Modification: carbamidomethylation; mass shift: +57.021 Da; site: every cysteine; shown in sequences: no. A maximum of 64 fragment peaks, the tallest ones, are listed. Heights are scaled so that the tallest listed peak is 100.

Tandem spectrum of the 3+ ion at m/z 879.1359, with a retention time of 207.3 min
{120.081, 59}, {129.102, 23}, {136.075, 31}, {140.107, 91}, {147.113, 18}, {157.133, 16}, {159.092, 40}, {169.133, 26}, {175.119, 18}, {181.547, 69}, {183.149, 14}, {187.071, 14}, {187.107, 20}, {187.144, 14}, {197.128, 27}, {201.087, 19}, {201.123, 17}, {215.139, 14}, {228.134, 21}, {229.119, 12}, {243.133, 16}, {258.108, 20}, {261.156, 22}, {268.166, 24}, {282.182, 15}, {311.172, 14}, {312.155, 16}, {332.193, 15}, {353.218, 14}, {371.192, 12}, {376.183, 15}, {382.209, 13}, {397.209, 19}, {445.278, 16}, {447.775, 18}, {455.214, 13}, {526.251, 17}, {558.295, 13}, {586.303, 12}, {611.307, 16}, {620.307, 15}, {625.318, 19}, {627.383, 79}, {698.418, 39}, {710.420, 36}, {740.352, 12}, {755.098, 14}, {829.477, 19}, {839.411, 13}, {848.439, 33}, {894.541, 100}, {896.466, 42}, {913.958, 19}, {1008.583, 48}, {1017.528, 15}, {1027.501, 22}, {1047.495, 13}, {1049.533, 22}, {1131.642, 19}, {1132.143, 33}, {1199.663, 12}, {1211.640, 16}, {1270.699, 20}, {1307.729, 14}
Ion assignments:
147.113 → y1 +K
627.383 → y5
698.418 → y6 +A
894.541 → y8 +PV
447.775 → y8++
1008.583 → y9 +N
1307.729 → y12 +GEL
312.155 → b3 +DVP
611.307 → b6 +VAE
740.352 → b7 +E
839.411 → b8 +V
129.102 → y1-H2O
187.107 → a2
258.108 → internal AGE
268.166 → internal PVA
311.172 → internal NPV
353.218 → internal APK[Propionyl]
371.192 → internal AGEL
382.209 → internal NPVA
397.209 → internal PVAE
526.251 → internal PVAEE
625.318 → internal PVAEEV
120.081 → immonium F
Possible peptides:
- DVPVAEEVSALFAGELNPVAPK[Propionyl]AQK (0.35)
- none of these (0.65)
Neutral mass: 2634.386 Da

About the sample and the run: The study's record names Escherichia coli and Homo sapiens. The sample: strain: A549; material: cells; treatment: no fixation; dose: 1 mM labeling reagent; time: 30 min labeling; medium: Ham's F-12K with 10% FBS. The protein sample was treated with trypsin for digestion. The instrument in this experiment was Orbitrap Eclipse; ions were fragmented by HCD.